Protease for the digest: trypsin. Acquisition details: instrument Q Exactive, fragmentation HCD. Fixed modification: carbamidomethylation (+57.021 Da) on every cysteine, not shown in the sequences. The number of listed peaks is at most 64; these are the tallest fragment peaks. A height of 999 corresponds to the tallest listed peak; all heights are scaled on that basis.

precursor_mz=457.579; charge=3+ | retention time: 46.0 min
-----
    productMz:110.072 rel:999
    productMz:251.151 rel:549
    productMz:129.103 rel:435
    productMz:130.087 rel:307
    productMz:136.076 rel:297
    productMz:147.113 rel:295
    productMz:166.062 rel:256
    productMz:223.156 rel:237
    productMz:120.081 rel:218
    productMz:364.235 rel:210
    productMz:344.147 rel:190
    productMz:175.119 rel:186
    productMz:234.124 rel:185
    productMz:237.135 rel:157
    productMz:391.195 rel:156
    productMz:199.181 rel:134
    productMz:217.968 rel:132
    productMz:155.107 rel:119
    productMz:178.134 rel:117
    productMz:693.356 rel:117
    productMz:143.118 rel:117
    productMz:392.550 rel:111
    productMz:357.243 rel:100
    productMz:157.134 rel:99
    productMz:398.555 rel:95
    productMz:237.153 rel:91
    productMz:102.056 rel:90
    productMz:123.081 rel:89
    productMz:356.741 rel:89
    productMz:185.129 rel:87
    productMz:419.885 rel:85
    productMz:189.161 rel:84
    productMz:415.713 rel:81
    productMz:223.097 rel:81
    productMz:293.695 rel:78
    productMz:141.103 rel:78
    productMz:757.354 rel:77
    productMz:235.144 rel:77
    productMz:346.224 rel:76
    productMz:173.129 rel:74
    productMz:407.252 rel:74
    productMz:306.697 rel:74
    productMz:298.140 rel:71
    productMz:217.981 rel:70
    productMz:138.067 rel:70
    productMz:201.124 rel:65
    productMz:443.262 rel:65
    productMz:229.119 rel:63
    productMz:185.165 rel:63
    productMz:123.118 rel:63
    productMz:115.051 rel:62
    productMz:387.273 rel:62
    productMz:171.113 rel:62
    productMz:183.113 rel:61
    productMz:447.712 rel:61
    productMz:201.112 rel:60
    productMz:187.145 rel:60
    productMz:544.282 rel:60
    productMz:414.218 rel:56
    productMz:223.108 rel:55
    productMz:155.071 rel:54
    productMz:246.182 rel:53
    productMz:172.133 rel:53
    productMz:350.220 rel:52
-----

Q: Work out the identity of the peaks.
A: y1+ +K 147.11, y2+ +V 246.18, y6+ 757.35, y7++ +H 447.71, y10+++ +HLL 419.89, b2+ +LH 251.15, b3+ +L 364.24, y1-H2O+ 129.10, y1-NH3+ 130.09, y4-CH4SO+ 443.26, y6-CH4SO+ 693.36, y7-CH4SO++ 415.71, b3-H2O+ 346.22, a2+ 223.16, immonium H 110.07, immonium Y 136.08

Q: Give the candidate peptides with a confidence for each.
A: LHLLHSYM(+15.99)NVK - 99%